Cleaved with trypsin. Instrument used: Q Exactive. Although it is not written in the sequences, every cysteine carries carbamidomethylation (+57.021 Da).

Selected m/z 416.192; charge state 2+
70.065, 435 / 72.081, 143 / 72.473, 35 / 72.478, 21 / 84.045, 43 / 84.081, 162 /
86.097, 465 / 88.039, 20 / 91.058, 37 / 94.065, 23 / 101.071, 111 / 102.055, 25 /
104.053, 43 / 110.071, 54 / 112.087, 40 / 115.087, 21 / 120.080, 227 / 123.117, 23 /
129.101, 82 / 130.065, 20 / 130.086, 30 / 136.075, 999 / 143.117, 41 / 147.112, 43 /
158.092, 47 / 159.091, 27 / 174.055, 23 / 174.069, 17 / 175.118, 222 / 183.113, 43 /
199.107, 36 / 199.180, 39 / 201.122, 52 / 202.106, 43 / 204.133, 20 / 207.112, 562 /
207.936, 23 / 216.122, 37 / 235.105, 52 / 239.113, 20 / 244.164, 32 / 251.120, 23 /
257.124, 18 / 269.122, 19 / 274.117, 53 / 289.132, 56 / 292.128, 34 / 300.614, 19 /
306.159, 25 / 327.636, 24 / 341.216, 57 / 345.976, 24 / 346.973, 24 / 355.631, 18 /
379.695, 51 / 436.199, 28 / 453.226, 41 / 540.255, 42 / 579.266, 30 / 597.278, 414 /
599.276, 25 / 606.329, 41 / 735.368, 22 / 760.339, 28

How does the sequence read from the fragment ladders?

Converting the precursor at m/z 416.192 (2+) to neutral mass gives 830.369 Da.

y ladder, read from the C-terminal end, beginning with water plus a proton (19.018):
y1 175.118: +156.100 = R
y2 306.159: +131.041 = M
y3 453.226: +147.067 = F
y4 540.255: +87.029 = S
y5 597.278: +57.023 = G
y6 760.339: +163.061 = Y
From the final y ion to the full peptide (MH+): 71.04 = A

b ladder as read from the N-terminus, with a proton (1.007) as the base:
b2 235.105: +234.098 = a gap consistent with A + Y, or F + S, or H + P
b3 292.128: +57.023 = G

AYGSFMR, calculated mass 830.375 Da, is the peptide that was matched.

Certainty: 99%
Interpreted peaks: 104.053 Imm-M | 112.087 Imm-R-NH3 | 120.080 Imm-F | 136.075 Imm-Y | 158.092 y1-NH3 | 175.118 y1 | 207.112 a2 | 235.105 b2 | 274.117 b3-H2O | 289.132 y2-NH3 | 292.128 b3 | 306.159 y2 | 436.199 y3-NH3 | 453.226 y3 | 540.255 y4 | 579.266 y5-H2O | 597.278 y5 | 760.339 y6